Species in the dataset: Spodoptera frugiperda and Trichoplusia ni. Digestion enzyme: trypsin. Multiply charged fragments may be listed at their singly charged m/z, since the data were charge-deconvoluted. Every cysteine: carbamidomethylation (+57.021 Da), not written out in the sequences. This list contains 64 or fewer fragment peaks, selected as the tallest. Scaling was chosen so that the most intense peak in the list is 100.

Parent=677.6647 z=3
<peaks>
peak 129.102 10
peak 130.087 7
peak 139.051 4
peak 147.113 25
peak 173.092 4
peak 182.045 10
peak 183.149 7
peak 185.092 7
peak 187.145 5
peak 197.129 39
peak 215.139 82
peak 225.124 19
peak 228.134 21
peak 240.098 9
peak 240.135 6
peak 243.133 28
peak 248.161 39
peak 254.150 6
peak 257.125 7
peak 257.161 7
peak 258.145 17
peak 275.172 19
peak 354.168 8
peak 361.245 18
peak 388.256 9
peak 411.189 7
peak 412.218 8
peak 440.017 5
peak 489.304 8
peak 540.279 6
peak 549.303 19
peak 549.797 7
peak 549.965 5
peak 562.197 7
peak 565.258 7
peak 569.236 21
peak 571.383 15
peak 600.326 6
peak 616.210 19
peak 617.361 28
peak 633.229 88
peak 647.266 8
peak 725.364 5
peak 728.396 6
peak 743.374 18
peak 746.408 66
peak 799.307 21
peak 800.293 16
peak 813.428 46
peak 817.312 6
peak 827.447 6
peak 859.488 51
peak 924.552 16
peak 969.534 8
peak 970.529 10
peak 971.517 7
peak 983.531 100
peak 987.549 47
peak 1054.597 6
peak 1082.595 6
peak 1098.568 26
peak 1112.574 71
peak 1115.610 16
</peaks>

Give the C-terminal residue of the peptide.
It is lysine (K).

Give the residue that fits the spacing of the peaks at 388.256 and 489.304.
The gap comes to 101.048. The residue that fits is threonine (T), residue mass 101.048.

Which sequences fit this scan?
DM[Oxidation]QGNAPSVQQLEQTLQK
Confidence in the match: 99%

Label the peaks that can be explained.
129.102 -> y1-H2O | 130.087 -> y1-NH3 | 147.113 -> y1 | 185.092 -> int(PS) | 187.145 -> int(TL-CO) | 197.129 -> int(TL-H2O) | 215.139 -> int(TL) | 225.124 -> int(LE-H2O) | 228.134 -> int(VQ) | 243.133 -> int(LE) | 257.125 -> int(QQ) | 257.161 -> y2-H2O | 258.145 -> y2-NH3 | 275.172 -> y2 | 388.256 -> y3 | 412.218 -> int(PSVQ) | 489.304 -> y4 | 540.279 -> int(PSVQQ) | 549.303 -> y9-H2O²⁺ | 549.797 -> y9-NH3²⁺ | 562.197 -> b5 | 569.236 -> b6-CH4SO | 600.326 -> y5-NH3 | 616.210 -> b6-NH3 | 617.361 -> y5 | 633.229 -> b6 | 728.396 -> y6-H2O | 746.408 -> y6 | 799.307 -> b8-H2O | 800.293 -> b8-NH3 | 817.312 -> b8 | 859.488 -> y7 | 969.534 -> y8-H2O | 970.529 -> y8-NH3 | 987.549 -> y8 | 1098.568 -> y9-NH3 | 1115.610 -> y9

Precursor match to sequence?
Calculation gives m/z 677.6652, hence an error of -0.8 ppm.

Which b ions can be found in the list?
b5, b6 and b8.

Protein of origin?
Protein bunched, class 2/F/G isoform-like isoform X1 (LOC113496689, A0A7E5VTX6, Trichoplusia ni), residues 273 to 290.